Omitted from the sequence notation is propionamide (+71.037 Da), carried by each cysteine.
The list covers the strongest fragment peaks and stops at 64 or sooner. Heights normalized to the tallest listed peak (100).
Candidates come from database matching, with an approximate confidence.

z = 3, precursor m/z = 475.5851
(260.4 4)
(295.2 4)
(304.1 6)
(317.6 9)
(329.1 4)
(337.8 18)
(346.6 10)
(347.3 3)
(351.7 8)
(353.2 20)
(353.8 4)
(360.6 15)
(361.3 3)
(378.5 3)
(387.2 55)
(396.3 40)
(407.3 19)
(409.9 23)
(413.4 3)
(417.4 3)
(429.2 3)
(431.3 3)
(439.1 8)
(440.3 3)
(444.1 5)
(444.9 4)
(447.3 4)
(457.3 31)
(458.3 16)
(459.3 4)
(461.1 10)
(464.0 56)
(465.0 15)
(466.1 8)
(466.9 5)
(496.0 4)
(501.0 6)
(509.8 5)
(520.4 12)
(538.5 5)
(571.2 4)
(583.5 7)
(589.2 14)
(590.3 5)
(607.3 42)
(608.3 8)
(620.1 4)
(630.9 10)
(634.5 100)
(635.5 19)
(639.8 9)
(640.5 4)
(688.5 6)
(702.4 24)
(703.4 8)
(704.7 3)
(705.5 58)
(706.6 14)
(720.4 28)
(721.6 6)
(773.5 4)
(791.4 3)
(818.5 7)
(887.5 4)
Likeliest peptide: EGYEQIANIFIK
Match probability: 99%
Formula: C66H101N15O20 | Monoisotopic mass: 1423.7347 Da | Mass error: -0.9 ppm | Share of listed intensity explained: 63% | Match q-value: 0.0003 | Residues the ladder does not order: E1-Y3, E4-Q5, I11-K12
Marked peaks:
260.4  y2+ +IK
407.3  y3+ +F
520.4  y4+ +I
634.5  y5+ +N
705.5  y6+ +A
353.2  y6++
818.5  y7+ +I
409.9  y7++
538.5  y9++ +EQ
607.3  b5+
720.4  b6+ +I
360.6  b6++
791.4  b7+ +A
396.3  b7++
509.8  b9++ +NI
589.2  b5-H2O+
702.4  b6-H2O+
387.2  b7-H2O++
887.5  b8-H2O+
630.9  b11-H2O++
608.3  b5+ isotope
635.5  y5+ isotope
703.4  b6-H2O+ isotope
706.6  y6+ isotope
721.6  b6+ isotope

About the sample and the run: Recorded for this sample: run type: fraction series; organism: Methanosaeta and Candidatus Velamenicoccus archaeovorus (enrichment culture); material: cells; medium: methanogenic medium with limonene as carbon source; extract: 10 000 S pellet (10kS cells); fraction: gel slice 10. The proteins had been digested by trypsin. The mass spectrometer used was LTQ Orbitrap Velos, with CID as the fragmentation method. Fragment m/z values are accurate only to about 0.5.